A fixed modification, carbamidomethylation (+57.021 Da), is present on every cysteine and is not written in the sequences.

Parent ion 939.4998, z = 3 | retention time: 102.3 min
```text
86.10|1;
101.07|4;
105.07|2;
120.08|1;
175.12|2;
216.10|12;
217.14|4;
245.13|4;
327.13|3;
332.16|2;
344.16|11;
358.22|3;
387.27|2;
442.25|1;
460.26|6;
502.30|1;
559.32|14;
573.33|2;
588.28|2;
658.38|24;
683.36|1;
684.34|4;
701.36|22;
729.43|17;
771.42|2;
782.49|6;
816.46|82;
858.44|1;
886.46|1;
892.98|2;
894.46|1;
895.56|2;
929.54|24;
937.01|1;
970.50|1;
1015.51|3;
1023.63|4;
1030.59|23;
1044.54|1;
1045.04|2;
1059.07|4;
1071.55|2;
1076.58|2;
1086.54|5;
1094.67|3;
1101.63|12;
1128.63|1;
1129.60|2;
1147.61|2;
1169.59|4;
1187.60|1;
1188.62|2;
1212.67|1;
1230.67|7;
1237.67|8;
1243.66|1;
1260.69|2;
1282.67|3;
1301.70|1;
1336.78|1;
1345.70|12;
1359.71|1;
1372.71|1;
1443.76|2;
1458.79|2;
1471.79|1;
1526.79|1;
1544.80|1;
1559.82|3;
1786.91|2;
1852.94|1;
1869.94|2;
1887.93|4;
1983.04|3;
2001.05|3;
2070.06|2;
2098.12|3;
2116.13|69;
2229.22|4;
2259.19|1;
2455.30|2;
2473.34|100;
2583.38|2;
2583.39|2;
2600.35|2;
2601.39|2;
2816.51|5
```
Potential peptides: {"SQQPFLPFSKPTIDEATISAVGDVLR": "99%"}
Calculated mass: 2815.4756 Da
Explained intensity: 86%
Backbone bonds with an ion: 18 of 25
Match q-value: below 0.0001
Neutral mass: 2815.478 Da
Order taken from the database: S1-Q2, P4-F5, P7-P11, V24-L25
Fragment matches: y23 = 2473.34, y8 = 816.46, y20 = 2116.13, y6 = 658.38, y9 = 929.54, y10 = 1030.59, b6 = 701.36, y7 = 729.43, y5 = 559.32, b2 = 216.10, y11 = 1101.63, y13 = 1345.70, b3 = 344.16, y12 = 1230.67, int(PFSK) = 460.26, prec = 2816.51, b17 = 1887.93, y21 = 2229.22, b6-NH3 = 684.34, int(PF-CO) = 217.14, int(PF) = 245.13, int(PFL) = 358.22, b18 = 2001.05, y20-H2O = 2098.12, y15 = 1559.82, b18-H2O = 1983.04, b3-NH3 = 327.13, y24 = 2601.39, b19++ isotope = 1045.04, y24-H2O = 2583.38, y3 = 387.27, y1 = 175.12, b16 = 1786.91, b21++ = 1129.60, b19-H2O = 2070.06, y23-H2O = 2455.30, b5 = 588.28, int(PFS) = 332.16, y14 = 1458.79, y15-H2O++ = 771.42, b17-H2O = 1869.94, b20-NH3++ = 1071.55, b19++ = 1044.54, b15++ = 858.44, y12-H2O = 1212.67, b13 = 1471.79, b6-H2O = 683.36, y4 = 502.30, immonium F = 120.08, immonium L/I = 86.10

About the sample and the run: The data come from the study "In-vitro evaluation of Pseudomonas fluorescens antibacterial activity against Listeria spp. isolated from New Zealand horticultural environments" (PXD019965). The sample originates from Pseudomonas fluorescens. Sample details: material: cells; medium: BHI broth; time: 24 h growth; extract: whole-cell lysate, tryptic digest. Proteins were subjected to digestion with trypsin. Instrument | TripleTOF 6600.